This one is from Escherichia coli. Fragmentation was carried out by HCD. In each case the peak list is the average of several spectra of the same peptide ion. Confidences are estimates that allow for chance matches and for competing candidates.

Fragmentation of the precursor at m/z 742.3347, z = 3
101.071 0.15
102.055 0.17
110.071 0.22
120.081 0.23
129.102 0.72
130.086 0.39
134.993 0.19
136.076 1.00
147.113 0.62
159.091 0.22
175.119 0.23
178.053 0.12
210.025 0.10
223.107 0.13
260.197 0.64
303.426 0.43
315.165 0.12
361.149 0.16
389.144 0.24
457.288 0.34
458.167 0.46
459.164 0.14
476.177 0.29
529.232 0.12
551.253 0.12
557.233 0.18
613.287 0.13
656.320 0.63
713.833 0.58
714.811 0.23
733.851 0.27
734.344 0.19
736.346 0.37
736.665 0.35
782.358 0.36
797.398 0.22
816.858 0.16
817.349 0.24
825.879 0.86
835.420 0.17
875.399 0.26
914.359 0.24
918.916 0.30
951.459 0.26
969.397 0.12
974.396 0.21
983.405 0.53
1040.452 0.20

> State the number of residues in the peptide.
A total of 19 residues.

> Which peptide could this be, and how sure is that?
Q[-17.0265]NYSVSHN[+0.9840]GRWDYGTSELK
ID confidence: 99%

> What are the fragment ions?
Imm-Y (136.076) | y14++ (825.879) | y1-H2O (129.102) | y2 (260.197) | y11++ (656.320) | y1 (147.113) | y12++ (713.833) | b17++ (983.405) | b4-H2O (458.167) | y1-NH3 (130.086) | y13++ (782.358) | prec-NH3+++ (736.665) | b4 (476.177) | b3 (389.144) | b8 (914.359) | y14-H2O++ isotope (817.349) | b12++ (714.811) | Imm-W (159.091) | Imm-H (110.071) | y7 (797.398) | b17-H2O++ (974.396) | b5-H2O (557.233) | Imm-E (102.055) | a3 (361.149) | y14-H2O++ (816.858) | b4-H2O isotope (459.164)

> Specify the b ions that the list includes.
b3, b4, b8, b12 and b17.

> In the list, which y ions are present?
y1, y2, y7, y11, y12, y13 and y14.

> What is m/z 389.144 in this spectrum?
The ion at m/z 389.144 is b3, corresponding to the first 3 residues (QNY), charge 1+.